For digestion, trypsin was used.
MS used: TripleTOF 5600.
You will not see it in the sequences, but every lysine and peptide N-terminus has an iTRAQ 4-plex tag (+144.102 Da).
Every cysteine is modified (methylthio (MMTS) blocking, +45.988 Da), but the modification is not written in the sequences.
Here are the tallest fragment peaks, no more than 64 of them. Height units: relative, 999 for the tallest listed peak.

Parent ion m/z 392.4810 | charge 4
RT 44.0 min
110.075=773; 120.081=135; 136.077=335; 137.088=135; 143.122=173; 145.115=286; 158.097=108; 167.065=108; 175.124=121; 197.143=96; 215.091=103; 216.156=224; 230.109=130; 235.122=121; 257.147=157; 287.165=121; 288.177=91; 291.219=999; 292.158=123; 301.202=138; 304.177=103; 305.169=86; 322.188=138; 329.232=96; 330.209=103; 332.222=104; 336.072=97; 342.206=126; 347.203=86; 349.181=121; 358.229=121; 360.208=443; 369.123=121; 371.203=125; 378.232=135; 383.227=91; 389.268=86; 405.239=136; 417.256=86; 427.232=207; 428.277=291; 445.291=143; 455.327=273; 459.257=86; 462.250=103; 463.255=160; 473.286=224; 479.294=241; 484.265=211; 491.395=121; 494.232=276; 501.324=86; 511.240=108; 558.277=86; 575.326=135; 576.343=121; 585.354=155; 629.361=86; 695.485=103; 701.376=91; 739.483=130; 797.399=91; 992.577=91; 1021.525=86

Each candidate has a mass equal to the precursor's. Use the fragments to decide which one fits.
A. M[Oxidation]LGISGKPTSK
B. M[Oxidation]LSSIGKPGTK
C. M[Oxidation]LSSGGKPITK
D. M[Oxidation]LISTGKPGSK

(A)

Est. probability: 0.99
Peaks accounted for:
m/z 291.219: y1
m/z 462.250: b3
m/z 479.294: y3
m/z 575.326: b4
m/z 576.343: y4
m/z 701.376: b6-H2O